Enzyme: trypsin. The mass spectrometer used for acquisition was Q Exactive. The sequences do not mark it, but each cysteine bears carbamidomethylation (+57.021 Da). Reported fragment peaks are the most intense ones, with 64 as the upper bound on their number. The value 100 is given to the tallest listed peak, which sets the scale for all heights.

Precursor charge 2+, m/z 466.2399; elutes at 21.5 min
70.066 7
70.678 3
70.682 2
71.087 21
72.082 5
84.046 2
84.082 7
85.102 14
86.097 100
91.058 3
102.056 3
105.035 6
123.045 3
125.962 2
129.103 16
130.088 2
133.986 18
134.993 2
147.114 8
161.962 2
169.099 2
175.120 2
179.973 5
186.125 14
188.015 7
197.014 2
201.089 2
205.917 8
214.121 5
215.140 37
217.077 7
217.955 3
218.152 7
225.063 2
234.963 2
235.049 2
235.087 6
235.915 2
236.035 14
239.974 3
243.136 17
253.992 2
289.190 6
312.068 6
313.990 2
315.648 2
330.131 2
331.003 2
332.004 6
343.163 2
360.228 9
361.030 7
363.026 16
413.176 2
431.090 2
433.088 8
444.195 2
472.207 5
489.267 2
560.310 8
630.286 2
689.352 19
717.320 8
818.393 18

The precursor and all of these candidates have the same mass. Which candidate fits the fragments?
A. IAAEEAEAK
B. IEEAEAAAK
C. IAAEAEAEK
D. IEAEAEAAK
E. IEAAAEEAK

Final answer: B, IEEAEAAAK.

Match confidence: high, 99%
Peak labels:
84.046: immonium E-H2O
84.082: immonium K-NH3
86.097: immonium L/I
102.056: immonium E
129.103: y1-H2O
130.088: y1-NH3
147.114: y1
201.089: int. EA
214.121: int. AAA
215.140: a2
218.152: y2
243.136: b2
289.190: y3
330.131: int. EEA
343.163: int. AEAA
360.228: y4
489.267: y5
560.310: y6
689.352: y7
818.393: y8